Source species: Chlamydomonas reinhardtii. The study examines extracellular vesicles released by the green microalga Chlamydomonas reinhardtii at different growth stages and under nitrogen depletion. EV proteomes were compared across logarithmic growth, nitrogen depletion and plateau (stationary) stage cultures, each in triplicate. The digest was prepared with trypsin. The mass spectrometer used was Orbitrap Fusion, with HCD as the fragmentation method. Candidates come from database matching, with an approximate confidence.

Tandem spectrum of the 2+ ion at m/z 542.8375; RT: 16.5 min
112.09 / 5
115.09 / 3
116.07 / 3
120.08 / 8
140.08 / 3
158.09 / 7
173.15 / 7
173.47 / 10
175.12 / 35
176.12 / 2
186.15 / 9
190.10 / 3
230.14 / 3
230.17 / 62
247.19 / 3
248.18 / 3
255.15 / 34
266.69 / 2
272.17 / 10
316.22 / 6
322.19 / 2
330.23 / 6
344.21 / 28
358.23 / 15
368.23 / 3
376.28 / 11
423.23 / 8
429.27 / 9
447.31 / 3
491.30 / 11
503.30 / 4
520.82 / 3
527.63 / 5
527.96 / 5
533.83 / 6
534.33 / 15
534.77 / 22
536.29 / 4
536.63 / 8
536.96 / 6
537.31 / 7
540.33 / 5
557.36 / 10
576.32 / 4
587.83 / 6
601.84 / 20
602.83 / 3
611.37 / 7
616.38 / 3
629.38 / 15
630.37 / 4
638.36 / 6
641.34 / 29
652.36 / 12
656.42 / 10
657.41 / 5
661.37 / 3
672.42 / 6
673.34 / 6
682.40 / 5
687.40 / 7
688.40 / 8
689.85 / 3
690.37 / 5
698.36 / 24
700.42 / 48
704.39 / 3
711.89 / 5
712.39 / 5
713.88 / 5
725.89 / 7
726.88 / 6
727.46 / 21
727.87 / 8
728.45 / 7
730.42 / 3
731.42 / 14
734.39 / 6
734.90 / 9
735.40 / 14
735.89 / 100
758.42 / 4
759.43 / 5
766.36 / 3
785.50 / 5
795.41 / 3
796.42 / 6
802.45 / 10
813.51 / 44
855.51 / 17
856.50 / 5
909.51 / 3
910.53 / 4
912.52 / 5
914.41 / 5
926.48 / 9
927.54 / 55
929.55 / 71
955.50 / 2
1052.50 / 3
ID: (+229.16)-QALSALPR, secure
Formula: C45[13C]4H86N13[15N]O13
Theoretical neutral mass: 1083.6603 Da
Mass error: +0.1 ppm
From protein: Importin subunit alpha (CHLRE_02g094350v5, A0A2K3E1G3)
Protein positions: 473-480
Organism: Chlamydomonas reinhardtii
Order not fixed by the main ion series: L3-S4
Peak labels:
112.09	imm. R-NH3
158.09	y1-NH3
175.12	y1
176.12	y1 isotope
230.17	intact tag
255.15	y2-NH3
272.17	y2
330.23	a1
358.23	b1
368.23	y3-NH3
429.27	b2
533.83	precursor-H2O^2
534.33	precursor-NH3^2
611.37	b4-H2O
629.38	b4
656.42	y6
672.42	a5
682.40	b5-H2O
700.42	b5
813.51	b6